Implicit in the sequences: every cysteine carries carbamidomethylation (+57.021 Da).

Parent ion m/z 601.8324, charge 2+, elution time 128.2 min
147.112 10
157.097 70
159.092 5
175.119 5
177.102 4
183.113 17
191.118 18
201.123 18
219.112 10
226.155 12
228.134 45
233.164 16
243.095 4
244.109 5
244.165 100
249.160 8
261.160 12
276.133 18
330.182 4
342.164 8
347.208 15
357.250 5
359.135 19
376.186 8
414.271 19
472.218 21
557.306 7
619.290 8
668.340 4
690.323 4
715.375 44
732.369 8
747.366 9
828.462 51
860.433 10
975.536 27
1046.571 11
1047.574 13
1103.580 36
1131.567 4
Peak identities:
y1	147.112
y2	244.165
y3	357.250
y4	414.271
y6	715.375
y7	828.462
y8	975.536
y9	1046.571
y10	1103.580
b2	157.097
b3	228.134
y2-H2O	226.155
int. AF-CO	191.118
int. AF	219.112
int. FL-CO	233.164
int. WG	244.109
int. FL	261.160
int. GAF	276.133
int. DWG	359.135
int. FLD	376.186
int. LDWG	472.218
W immonium	159.092
y9 iso1	1047.574
Putative peptide: VGAFLDWGLPK
Certainty: firm, 99%
Precursor error: +0.6 ppm | Explained intensity: 81% | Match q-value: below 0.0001 | Neutral mass: 1201.650 Da

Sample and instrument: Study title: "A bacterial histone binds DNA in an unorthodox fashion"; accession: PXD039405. The sample: organism: Bdellovibrio bacteriovorus; material: cells; extract: whole cell extract; method: Q Exactive, HCD, 120 min gradient. Protease for the digest: trypsin. The experiment used HCD for fragmentation.